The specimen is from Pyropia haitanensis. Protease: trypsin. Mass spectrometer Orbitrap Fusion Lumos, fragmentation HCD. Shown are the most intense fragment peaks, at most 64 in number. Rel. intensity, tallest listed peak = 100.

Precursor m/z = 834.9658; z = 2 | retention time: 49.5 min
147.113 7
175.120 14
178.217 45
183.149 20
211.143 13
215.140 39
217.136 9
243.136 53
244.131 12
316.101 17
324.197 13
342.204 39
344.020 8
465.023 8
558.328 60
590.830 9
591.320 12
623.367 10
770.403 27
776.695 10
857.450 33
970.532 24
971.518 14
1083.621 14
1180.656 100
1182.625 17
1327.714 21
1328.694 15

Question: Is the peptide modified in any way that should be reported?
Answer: Negative.

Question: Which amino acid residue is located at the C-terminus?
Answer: That is lysine (K).

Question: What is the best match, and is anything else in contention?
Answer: EIVFPILSPDPAKDK
Posterior probability: 99%
Next best: -

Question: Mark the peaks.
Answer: 1180.66 (y(11)) | 558.33 (y(5)) | 243.14 (b(2)) | 342.20 (b(3)) | 215.14 (a(2)) | 857.45 (y(8)) | 770.40 (y(7)) | 970.53 (y(9)) | 1327.71 (y(12)) | 183.15 (int. PI-CO) | 1083.62 (y(10)) | 324.20 (b(3)-H2O) | 211.14 (int. PI) | 244.13 (y(2)-H2O) | 590.83 (y(11)++) | 147.11 (y(1))